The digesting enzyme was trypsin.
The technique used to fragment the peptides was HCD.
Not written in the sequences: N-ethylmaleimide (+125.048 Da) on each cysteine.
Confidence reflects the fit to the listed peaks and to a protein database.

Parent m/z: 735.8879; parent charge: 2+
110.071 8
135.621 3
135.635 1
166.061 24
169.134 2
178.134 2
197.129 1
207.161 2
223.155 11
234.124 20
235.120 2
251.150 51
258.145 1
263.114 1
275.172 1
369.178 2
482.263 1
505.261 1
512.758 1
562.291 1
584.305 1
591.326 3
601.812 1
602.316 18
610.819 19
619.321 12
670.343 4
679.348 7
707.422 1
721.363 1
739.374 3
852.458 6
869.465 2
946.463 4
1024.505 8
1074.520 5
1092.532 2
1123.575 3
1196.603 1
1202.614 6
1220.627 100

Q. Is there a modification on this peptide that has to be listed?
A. No, none to report.

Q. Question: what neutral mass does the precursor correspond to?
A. 1469.761 Da, obtained as 2 × (m/z − 1.00728).

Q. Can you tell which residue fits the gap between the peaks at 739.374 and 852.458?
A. Peak-to-peak difference 113.084; matches leucine or isoleucine (L/I), residue mass 113.084.

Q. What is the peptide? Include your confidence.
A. IHPVGDLHPTEQK (very high)

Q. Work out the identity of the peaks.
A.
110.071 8 Imm-H
135.621 3 unknown
135.635 1 unknown
166.061 24 unknown
169.134 2 int PV-CO
178.134 2 unknown
197.129 1 int PV
207.161 2 unknown
223.155 11 a2+
234.124 20 unknown
235.120 2 int HP
251.150 51 b2+
258.145 1 y2-NH3+
263.114 1 unknown
275.172 1 y2+
369.178 2 int PVGD
482.263 1 int PVGDL
505.261 1 y4+
512.758 1 y9++
562.291 1 y10++
584.305 1 y5-H2O+
591.326 3 a6+
601.812 1 y11-H2O++
602.316 18 y5+
610.819 19 y11++
619.321 12 b6+
670.343 4 y12-H2O++
679.348 7 y12++
707.422 1 unknown
721.363 1 y6-H2O+
739.374 3 y6+
852.458 6 y7+
869.465 2 b8+
946.463 4 unknown
1024.505 8 y9+
1074.520 5 unknown
1092.532 2 unknown
1123.575 3 y10+
1196.603 1 b11+
1202.614 6 y11-H2O+
1220.627 100 y11+

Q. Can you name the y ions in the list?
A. y2, y4, y5, y6, y7, y9, y10, y11 and y12.

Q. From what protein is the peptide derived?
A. malate dehydrogenase (FGENESH: predicted gene_15.109, A0A0K3CQJ5, Rhodotorula toruloides), residues 2394 to 2406; the same sequence is also encoded elsewhere (other genes: 3).